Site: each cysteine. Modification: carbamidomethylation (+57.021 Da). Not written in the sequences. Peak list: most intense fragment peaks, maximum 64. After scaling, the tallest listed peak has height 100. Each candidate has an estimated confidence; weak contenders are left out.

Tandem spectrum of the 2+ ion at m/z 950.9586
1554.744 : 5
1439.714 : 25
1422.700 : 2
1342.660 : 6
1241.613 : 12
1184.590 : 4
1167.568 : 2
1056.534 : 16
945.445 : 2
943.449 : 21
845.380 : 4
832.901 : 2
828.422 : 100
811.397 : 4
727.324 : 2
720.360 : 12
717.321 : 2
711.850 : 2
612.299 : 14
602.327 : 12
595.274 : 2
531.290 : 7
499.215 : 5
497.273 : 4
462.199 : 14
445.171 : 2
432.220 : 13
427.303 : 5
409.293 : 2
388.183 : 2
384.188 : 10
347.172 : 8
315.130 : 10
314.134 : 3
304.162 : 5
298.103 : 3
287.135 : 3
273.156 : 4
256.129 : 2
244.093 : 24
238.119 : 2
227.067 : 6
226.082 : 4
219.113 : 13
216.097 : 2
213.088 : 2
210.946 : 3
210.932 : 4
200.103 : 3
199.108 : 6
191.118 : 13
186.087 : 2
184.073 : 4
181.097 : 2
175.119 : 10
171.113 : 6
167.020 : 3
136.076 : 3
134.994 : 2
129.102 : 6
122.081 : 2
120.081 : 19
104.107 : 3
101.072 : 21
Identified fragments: 175.119 y1; 304.162 y2; 432.220 y3; 531.290 y4; 602.327 y5; 828.422 y7; 943.449 y8; 1056.534 y9; 1184.590 y10; 1241.613 y11; 1342.660 y12; 1439.714 y13; 720.360 y13++; 1554.744 y14; 219.113 b2; 347.172 b3; 462.199 b4; 717.321 b7; 845.380 b8; 287.135 y2-NH3; 811.397 y7-NH3; 1167.568 y10-NH3; 612.299 y11-H2O++; 711.850 y13-NH3++; 832.901 y15-H2O++; 445.171 b4-NH3; 191.118 a2; 171.113 int AV; 181.097 int PT-H2O; 186.087 int GQ; 199.108 int PT; 200.103 int AQ; 213.088 int DP; 216.097 int QD-CO; 238.119 int PTG-H2O; 244.093 int QD; 256.129 int PTG; 314.134 int DPT; 315.130 int AQD; 384.188 int PTGQ; 497.273 int PTGQL; 101.072 Imm-Q; 120.081 Imm-F
Plausible peptides: {"FAQDPTGQLDPEAVQER": "99%"}
Elemental formula: C81H125N23O30; Calculated mass: 1899.8963 Da; Precursor mass error: +3.4 ppm; Share of listed intensity explained: 87%; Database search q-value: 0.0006; Residues whose order the peaks leave open: F1-A2, P11-E12

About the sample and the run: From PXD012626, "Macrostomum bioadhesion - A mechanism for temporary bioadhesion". Sample from Macrostomum lignano. The sample: strain: DV1. Digestion enzyme: trypsin. The fragmentation method was HCD, and the measurements were made on Q Exactive.